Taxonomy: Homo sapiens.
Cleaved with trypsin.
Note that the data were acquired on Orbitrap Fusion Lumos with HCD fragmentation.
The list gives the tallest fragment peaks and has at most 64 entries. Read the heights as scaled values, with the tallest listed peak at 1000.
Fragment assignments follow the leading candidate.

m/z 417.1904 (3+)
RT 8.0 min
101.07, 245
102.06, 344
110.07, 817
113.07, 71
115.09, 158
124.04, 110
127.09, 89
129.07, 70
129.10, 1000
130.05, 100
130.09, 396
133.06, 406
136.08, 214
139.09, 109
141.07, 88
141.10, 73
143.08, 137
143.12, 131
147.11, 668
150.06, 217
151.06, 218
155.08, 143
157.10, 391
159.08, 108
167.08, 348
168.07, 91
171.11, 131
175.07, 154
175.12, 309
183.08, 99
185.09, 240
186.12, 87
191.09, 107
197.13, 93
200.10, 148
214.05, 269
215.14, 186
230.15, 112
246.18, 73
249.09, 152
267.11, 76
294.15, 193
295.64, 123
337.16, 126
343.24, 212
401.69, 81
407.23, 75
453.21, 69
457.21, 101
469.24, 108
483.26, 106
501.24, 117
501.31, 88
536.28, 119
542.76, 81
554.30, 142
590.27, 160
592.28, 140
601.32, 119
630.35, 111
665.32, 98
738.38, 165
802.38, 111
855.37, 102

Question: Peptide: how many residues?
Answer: Length: 10 residues.

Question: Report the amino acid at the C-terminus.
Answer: K, that is, lysine.

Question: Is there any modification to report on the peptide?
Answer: Yes, this peptide has oxidation on M2 and oxidation on M9.

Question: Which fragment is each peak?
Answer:
m/z 147.11: y1
m/z 294.15: y2
m/z 407.23: y3
m/z 536.28: y4
m/z 665.32: y5
m/z 802.38: y6
m/z 401.69: y6^2
m/z 501.24: y8^2
m/z 249.09: b2
m/z 129.10: y1-H2O
m/z 130.09: y1-NH3
m/z 230.15: y2-CH4SO
m/z 343.24: y3-CH4SO
m/z 601.32: y5-CH4SO
m/z 738.38: y6-CH4SO
m/z 457.21: y7-NH3^2
m/z 469.24: y8-CH4SO^2
m/z 185.09: b2-CH4SO
m/z 337.16: internal-AQH
m/z 101.07: imm Q
m/z 102.06: imm E
m/z 110.07: imm H

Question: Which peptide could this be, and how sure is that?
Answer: TM[Oxidation]AQHEELM[Oxidation]K (99%)

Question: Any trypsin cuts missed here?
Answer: The peptide contains none.

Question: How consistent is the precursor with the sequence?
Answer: The calculated m/z comes out at 417.1899, for an error of +1.2 ppm.